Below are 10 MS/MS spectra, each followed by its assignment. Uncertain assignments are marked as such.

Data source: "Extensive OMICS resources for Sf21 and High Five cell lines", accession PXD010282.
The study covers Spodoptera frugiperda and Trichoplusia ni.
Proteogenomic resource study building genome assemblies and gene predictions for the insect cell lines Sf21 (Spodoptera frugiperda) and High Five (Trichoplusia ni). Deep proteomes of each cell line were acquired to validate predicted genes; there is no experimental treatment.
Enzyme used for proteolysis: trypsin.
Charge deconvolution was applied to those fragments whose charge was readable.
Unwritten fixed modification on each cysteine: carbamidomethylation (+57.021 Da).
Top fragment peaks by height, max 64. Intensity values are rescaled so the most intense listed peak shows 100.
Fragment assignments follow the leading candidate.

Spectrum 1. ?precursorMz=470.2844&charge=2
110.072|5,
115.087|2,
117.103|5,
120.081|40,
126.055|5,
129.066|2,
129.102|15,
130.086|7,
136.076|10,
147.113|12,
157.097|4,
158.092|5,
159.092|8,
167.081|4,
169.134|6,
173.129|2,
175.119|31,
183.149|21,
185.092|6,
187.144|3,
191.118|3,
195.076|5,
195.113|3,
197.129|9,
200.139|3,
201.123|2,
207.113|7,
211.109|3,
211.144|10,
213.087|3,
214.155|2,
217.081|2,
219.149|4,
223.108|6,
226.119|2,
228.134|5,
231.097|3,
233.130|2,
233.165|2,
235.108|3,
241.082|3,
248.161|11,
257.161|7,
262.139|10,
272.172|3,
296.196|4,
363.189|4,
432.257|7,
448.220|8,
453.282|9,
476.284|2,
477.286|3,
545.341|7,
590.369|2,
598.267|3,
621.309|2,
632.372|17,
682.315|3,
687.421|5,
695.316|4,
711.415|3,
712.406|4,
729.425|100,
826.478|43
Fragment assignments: y1 175.119, y4 432.257, y5 545.341, y6 632.372, y7 729.425, y8 826.478, b2 211.144, y1-NH3 158.092, y7-H2O 711.415, a2 183.149, PS-CO internal 157.097, PS-H2O internal 167.081, SI-CO internal 173.129, PS internal 185.092, PP internal 195.113, SI internal 201.123
Candidate peptides:
* IPPSIGSLR (98%)
Mods: none
Monoisotopic mass: 938.5549 Da

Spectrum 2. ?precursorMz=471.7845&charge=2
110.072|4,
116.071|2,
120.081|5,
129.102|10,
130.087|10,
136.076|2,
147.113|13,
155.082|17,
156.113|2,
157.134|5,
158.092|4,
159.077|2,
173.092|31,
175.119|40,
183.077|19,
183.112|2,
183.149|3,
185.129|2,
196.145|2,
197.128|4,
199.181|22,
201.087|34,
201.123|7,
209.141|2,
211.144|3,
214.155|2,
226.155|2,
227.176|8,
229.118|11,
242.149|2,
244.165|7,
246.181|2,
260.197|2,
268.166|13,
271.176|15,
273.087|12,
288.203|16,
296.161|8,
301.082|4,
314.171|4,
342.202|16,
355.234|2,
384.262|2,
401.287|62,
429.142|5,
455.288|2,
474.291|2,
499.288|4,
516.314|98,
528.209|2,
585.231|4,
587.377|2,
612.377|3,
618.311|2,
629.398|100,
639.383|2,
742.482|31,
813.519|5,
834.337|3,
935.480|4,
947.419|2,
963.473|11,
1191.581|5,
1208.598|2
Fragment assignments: y1 175.119, y2 288.203, y3 401.287, y4 516.314, y5 629.398, y6 742.482, y7 813.519, b2 201.087, b3 314.171, y1-NH3 158.092, y2-NH3 271.176, y3-NH3 384.262, y4-NH3 499.288, y5-NH3 612.377, b2-H2O 183.077, b3-H2O 296.161, a2 173.092, AI-CO internal 157.134, AI internal 185.129, IL-CO internal 199.181, LD-CO internal 201.123, IL internal 227.176, LD internal 229.118, ILD internal 342.202, ILDI internal 455.288
Candidate peptides:
* EAILDIIR (98%)
Mods: none
Monoisotopic mass: 941.5546 Da

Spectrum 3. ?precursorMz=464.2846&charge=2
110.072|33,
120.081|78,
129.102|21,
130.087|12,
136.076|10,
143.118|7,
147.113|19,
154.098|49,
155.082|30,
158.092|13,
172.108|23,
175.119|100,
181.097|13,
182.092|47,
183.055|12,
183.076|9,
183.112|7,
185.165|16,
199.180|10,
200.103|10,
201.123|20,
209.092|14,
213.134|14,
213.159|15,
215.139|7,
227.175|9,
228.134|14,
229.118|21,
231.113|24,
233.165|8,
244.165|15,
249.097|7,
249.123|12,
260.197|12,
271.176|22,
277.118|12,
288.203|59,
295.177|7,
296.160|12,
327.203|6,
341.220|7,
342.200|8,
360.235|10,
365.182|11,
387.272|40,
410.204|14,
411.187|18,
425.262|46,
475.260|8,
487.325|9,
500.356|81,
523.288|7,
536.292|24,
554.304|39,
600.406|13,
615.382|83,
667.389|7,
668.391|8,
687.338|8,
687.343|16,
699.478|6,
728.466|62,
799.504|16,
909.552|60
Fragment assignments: y1 175.119, y2 288.203, y3 387.272, y4 500.356, y5 615.382, y6 728.466, y7 799.504, b2 200.103, y1-NH3 158.092, y2-NH3 271.176, b2-H2O 182.092, b2-NH3 183.076, b3-H2O 295.177, b3-NH3 296.160, b4-H2O 410.204, b4-NH3 411.187, b5-H2O 523.288, a2 172.108, LV-CO internal 185.165, LD-CO internal 201.123, LV internal 213.159, LD internal 229.118, LDL internal 342.200
Candidate peptides:
* QALDLVLR (99%)
Mods: none
Monoisotopic mass: 926.5549 Da

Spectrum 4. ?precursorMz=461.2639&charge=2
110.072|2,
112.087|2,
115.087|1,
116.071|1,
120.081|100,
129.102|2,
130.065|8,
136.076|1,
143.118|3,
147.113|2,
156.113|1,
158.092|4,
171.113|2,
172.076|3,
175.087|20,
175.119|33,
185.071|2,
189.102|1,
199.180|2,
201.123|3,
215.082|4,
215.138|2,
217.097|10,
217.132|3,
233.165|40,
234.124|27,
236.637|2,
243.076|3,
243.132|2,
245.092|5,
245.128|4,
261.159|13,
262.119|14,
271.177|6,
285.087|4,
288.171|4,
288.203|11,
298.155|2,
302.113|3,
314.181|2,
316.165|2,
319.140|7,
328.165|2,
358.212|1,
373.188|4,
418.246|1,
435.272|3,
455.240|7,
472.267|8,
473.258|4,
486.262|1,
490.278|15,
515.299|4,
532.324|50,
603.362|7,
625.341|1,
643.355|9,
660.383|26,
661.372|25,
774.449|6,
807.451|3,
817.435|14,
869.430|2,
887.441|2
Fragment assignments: y1 175.119, y2 288.203, y3 435.272, y4 532.324, y5 661.372, y6 774.449, b2 261.159, y1-NH3 158.092, y2-NH3 271.177, y3-NH3 418.246, y4-NH3 515.299, y5-H2O 643.355, a2 233.165, LE-CO internal 215.138, PF-CO internal 217.132, LE internal 243.132, PF internal 245.128, PFL internal 358.212, immonium R-NH3 112.087, immonium F 120.081
Candidate peptides:
* FLEPFLR (98%)
Mods: none
Monoisotopic mass: 920.5120 Da

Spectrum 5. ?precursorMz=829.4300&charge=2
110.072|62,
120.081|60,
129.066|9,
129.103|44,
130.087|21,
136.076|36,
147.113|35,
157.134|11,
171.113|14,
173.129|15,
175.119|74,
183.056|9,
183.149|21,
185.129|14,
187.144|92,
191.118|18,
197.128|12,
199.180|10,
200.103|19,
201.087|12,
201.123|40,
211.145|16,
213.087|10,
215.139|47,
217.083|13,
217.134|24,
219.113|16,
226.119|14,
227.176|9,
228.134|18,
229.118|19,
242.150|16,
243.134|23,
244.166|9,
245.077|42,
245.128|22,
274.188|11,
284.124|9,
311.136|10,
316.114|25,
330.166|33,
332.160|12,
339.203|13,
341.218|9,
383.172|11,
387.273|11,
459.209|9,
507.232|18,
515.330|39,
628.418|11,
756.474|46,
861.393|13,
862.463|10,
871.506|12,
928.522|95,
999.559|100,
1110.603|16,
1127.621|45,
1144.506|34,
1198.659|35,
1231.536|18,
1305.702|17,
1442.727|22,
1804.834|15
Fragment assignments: no ion series assigned
Candidate peptides: unassigned

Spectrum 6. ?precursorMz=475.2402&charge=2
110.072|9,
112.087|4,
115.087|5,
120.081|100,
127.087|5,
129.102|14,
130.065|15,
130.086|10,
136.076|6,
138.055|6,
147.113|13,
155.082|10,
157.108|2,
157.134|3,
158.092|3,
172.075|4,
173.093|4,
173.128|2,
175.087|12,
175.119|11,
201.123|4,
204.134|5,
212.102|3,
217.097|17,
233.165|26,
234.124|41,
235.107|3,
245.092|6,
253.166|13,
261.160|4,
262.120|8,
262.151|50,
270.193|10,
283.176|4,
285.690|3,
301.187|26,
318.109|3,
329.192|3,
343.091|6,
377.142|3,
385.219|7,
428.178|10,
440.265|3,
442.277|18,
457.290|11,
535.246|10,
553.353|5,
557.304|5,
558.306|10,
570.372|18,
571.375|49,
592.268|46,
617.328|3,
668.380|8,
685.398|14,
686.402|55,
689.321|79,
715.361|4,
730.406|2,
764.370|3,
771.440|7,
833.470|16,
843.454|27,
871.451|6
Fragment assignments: y1 175.119, y2 262.151, y5 535.246, y6 592.268, y7 689.321, b2 261.160, y1-H2O 157.108, y1-NH3 158.092, a2 233.165, PGG internal 212.102, PGGTD internal 428.178, immonium R-NH3 112.087, immonium F 120.081
Candidate peptides:
* IFPGGTDSR (80%)

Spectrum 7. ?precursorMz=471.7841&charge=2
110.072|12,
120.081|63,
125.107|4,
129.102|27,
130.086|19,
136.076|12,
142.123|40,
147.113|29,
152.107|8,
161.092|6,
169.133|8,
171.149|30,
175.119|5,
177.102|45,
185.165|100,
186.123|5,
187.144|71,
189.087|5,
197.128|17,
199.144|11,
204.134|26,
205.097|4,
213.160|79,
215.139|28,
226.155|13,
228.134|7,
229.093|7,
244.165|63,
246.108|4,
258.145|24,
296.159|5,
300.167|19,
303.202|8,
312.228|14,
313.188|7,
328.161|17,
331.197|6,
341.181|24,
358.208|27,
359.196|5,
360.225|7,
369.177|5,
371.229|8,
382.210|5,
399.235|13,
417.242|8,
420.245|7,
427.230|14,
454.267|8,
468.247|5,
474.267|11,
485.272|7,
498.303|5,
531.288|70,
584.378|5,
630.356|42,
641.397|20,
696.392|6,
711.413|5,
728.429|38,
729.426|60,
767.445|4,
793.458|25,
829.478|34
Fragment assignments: y1 147.113, y2 244.165, y3 358.208, y5 584.378, y6 641.397, y7 728.429, y8 829.478, b2 215.139, b4 359.196, y1-H2O 129.102, y1-NH3 130.086, y2-H2O 226.155, b2-H2O 197.128, b4-H2O 341.181, b5-H2O 454.267, a2 187.144, a4 331.197, TSG internal 246.108, SGI internal 258.145, SGIL internal 371.229
Candidate peptides:
* ITSGILNPK (99%)
Mods: none
Monoisotopic mass: 941.5546 Da

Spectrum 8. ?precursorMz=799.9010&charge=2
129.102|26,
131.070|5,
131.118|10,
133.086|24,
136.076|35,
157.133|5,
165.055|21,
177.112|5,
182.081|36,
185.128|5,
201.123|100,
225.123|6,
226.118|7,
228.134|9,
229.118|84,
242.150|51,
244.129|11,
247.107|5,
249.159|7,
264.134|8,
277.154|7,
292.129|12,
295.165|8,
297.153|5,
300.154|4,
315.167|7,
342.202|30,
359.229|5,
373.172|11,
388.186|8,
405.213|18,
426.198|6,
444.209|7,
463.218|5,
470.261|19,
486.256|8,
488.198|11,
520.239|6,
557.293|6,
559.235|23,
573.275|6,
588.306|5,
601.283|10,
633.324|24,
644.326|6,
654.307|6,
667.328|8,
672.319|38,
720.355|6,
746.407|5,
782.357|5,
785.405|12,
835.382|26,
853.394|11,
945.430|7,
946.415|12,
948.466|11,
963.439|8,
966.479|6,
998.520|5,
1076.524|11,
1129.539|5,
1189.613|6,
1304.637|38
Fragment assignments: y8 966.479, b2 242.150, b3 405.213, b5 633.324, y8-H2O 948.466, b2-NH3 225.123, b3-NH3 388.186, immonium Y 136.076
Candidate peptides:
* LQYLDMIISESMR (25%)

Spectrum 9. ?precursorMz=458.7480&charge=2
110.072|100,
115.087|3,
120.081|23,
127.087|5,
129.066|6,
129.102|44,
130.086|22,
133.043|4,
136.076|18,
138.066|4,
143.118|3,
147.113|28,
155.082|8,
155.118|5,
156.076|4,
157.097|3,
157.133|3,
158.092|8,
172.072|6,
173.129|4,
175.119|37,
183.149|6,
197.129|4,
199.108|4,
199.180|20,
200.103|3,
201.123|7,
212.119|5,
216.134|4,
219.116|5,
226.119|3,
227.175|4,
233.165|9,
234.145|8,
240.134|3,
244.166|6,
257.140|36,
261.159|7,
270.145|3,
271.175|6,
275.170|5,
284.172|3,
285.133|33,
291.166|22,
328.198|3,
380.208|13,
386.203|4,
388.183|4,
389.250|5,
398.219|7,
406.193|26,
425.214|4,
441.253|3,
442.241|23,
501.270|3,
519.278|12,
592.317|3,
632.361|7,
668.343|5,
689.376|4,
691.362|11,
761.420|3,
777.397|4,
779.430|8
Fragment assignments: no ion series assigned
Candidate peptides: unidentified

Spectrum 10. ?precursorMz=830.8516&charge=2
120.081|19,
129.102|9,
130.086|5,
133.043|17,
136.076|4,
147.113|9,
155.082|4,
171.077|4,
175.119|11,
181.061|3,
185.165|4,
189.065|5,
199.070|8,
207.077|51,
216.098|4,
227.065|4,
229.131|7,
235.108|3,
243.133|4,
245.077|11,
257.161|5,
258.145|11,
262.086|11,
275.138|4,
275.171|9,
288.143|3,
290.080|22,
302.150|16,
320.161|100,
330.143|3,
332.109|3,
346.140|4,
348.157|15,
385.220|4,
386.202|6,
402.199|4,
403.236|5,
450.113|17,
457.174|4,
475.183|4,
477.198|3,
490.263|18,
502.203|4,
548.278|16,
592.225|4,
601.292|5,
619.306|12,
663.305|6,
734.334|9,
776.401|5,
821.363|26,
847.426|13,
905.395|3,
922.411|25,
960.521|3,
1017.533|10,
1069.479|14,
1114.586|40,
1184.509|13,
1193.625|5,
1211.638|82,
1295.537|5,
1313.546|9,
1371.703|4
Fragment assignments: no ion series assigned
Candidate peptides: no peptide assigned